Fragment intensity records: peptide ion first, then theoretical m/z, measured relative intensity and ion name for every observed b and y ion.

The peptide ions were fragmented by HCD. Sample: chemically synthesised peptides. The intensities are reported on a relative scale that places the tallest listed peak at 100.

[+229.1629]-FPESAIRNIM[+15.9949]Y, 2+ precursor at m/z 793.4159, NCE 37
<peaks>
761.403 ... 100 b(5)
377.239 ... 29 b(1)
1209.593 ... 8 y(10)
515.798 ... 7 b(7)^2
874.487 ... 7 b(6)
572.819 ... 6 b(8)^2
603.334 ... 5 b(3)
690.366 ... 5 b(4)
629.361 ... 4 b(9)^2
983.498 ... 4 y(8)
702.879 ... 2 b(10)^2
182.081 ... 1 y(1)
329.117 ... 1 y(2)
</peaks>

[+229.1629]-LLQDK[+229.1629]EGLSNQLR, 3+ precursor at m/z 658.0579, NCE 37
<peaks>
637.375 ... 100 y(9)^2
175.119 ... 80 y(1)
699.424 ... 80 b(4)
343.254 ... 67 b(1)
787.442 ... 53 y(7)
621.877 ... 47 b(7)^2
456.338 ... 40 b(2)
815.460 ... 40 y(12)^2
678.419 ... 33 b(8)^2
778.956 ... 33 b(10)^2
899.527 ... 33 b(12)^2
593.366 ... 27 b(6)^2
842.985 ... 27 b(11)^2
528.845 ... 20 b(5)^2
584.397 ... 20 b(3)
721.935 ... 20 b(9)^2
758.918 ... 20 y(11)^2
288.203 ... 13 y(2)
617.337 ... 13 y(5)
694.888 ... 13 y(10)^2
730.421 ... 13 y(6)
916.485 ... 13 y(8)
416.262 ... 7 y(3)
530.305 ... 7 y(4)
</peaks>

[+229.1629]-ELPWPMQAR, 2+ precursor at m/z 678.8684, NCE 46
<peaks>
359.213 ... 100 b(1)
472.297 ... 62 b(2)
175.119 ... 37 y(1)
602.308 ... 24 y(5)
755.429 ... 18 b(4)
569.350 ... 17 b(3)
885.440 ... 15 y(7)
246.156 ... 7 y(2)
998.524 ... 7 y(8)
374.215 ... 5 y(3)
788.387 ... 4 y(6)
505.255 ... 3 y(4)
</peaks>

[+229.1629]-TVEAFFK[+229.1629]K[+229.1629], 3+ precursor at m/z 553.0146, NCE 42
<peaks>
376.276 ... 100 y(1)
559.329 ... 86 b(3)
331.218 ... 82 b(1)
630.366 ... 68 b(4)
777.434 ... 55 b(5)
430.286 ... 41 b(2)
549.857 ... 40 y(5)^2
663.913 ... 37 y(7)^2
614.379 ... 30 y(6)^2
924.503 ... 19 b(6)
880.602 ... 18 y(3)
1027.670 ... 18 y(4)
641.384 ... 14 b(7)^2
733.534 ... 14 y(2)
440.805 ... 12 y(3)^2
1098.708 ... 12 y(5)
367.270 ... 10 y(2)^2
514.339 ... 10 y(4)^2
</peaks>

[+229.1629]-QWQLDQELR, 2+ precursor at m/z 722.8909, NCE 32
<peaks>
545.304 ... 100 y(4)
900.478 ... 86 b(5)
288.203 ... 71 y(2)
358.229 ... 52 b(1)
175.119 ... 43 y(1)
1087.553 ... 43 y(8)
1157.579 ... 43 b(7)
901.474 ... 38 y(7)
672.367 ... 33 b(3)
785.451 ... 24 b(4)
544.308 ... 19 b(2)
773.415 ... 14 y(6)
1028.536 ... 14 b(6)
1270.663 ... 14 b(8)
660.331 ... 10 y(5)
</peaks>

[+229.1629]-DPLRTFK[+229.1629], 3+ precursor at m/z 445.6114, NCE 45
<peaks>
345.197 ... 100 b(1)
495.819 ... 45 y(6)^2
376.276 ... 29 y(1)
442.250 ... 24 b(2)
523.344 ... 19 y(2)
624.392 ... 17 y(3)
555.334 ... 10 b(3)
356.221 ... 4 b(4)^2
390.750 ... 3 y(4)^2
447.292 ... 2 y(5)^2
</peaks>

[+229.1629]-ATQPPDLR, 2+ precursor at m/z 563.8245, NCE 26
<peaks>
839.446 ... 100 b(6)
288.203 ... 88 y(2)
530.314 ... 15 b(3)
175.119 ... 3 y(1)
597.336 ... 3 y(5)
952.530 ... 3 b(7)
</peaks>

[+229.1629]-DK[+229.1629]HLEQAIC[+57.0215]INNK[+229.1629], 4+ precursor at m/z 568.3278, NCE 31
<peaks>
640.872 ... 100 b(7)^2
697.414 ... 70 b(8)^2
427.584 ... 68 b(7)^3
604.362 ... 60 y(3)
605.353 ... 44 b(6)^2
403.905 ... 41 b(6)^3
777.429 ... 32 b(9)^2
490.319 ... 31 y(2)
376.276 ... 22 y(1)
717.446 ... 19 y(4)
541.324 ... 18 b(5)^2
877.476 ... 18 y(5)
465.278 ... 12 b(8)^3
518.622 ... 9 b(9)^3
420.261 ... 6 b(3)^2
476.803 ... 6 b(4)^2
302.684 ... 3 y(3)^2
361.218 ... 3 b(5)^3
439.242 ... 3 y(5)^2
833.971 ... 3 b(10)^2
345.197 ... 2 b(1)
594.331 ... 2 b(11)^3
890.993 ... 2 b(11)^2
359.226 ... 1 y(4)^2
556.317 ... 1 b(10)^3
990.560 ... 1 y(6)
</peaks>

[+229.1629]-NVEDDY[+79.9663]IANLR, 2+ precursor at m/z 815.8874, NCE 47
<peaks>
344.213 ... 100 b(1)
175.119 ... 94 y(1)
802.378 ... 85 b(5)
288.203 ... 31 y(2)
443.282 ... 31 b(2)
687.351 ... 24 b(4)
572.324 ... 20 b(3)
473.283 ... 15 y(4)
1045.408 ... 15 b(6)
402.246 ... 13 y(3)
829.397 ... 11 y(6)
586.367 ... 8 y(5)
944.424 ... 8 y(7)
1158.492 ... 2 b(7)
</peaks>

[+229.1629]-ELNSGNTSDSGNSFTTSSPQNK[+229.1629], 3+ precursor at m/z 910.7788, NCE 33
<peaks>
715.430 ... 100 y(4)
376.276 ... 44 y(1)
358.219 ... 43 y(4)^2
802.462 ... 38 y(5)
889.494 ... 34 y(6)
490.319 ... 23 y(2)
990.542 ... 20 y(7)
1091.589 ... 20 y(8)
1147.543 ... 19 b(9)
844.436 ... 18 b(6)
945.484 ... 17 b(7)
893.426 ... 14 y(15)^2
586.340 ... 13 b(3)
472.297 ... 12 b(2)
673.372 ... 12 b(4)
1032.516 ... 12 b(8)
359.213 ... 10 b(1)
618.377 ... 9 y(3)
401.735 ... 8 y(5)^2
1234.575 ... 7 b(10)
1238.658 ... 6 y(9)
1291.596 ... 6 b(11)
730.393 ... 4 b(5)
</peaks>

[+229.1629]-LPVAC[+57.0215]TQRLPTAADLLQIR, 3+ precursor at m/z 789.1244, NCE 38
<peaks>
343.254 ... 100 b(1)
1012.060 ... 63 y(18)^2
642.430 ... 55 y(5)
862.472 ... 42 b(14)^2
175.119 ... 34 y(1)
1097.631 ... 29 y(10)
578.329 ... 21 b(8)^2
610.413 ... 13 b(4)
539.375 ... 11 b(3)
919.014 ... 11 b(15)^2
770.443 ... 8 b(5)
288.203 ... 5 y(2)
634.871 ... 5 b(9)^2
757.457 ... 5 y(6)
828.494 ... 5 y(7)
899.531 ... 5 y(8)
913.999 ... 5 y(16)^2
975.556 ... 5 b(16)^2
1000.579 ... 5 y(9)
1039.585 ... 5 b(17)^2
1210.715 ... 5 y(11)
416.262 ... 3 y(3)
440.307 ... 3 b(2)
529.346 ... 3 y(4)
549.319 ... 3 y(10)^2
733.921 ... 3 b(11)^2
769.440 ... 3 b(12)^2
804.958 ... 3 b(13)^2
871.491 ... 3 b(6)
963.533 ... 3 y(17)^2
</peaks>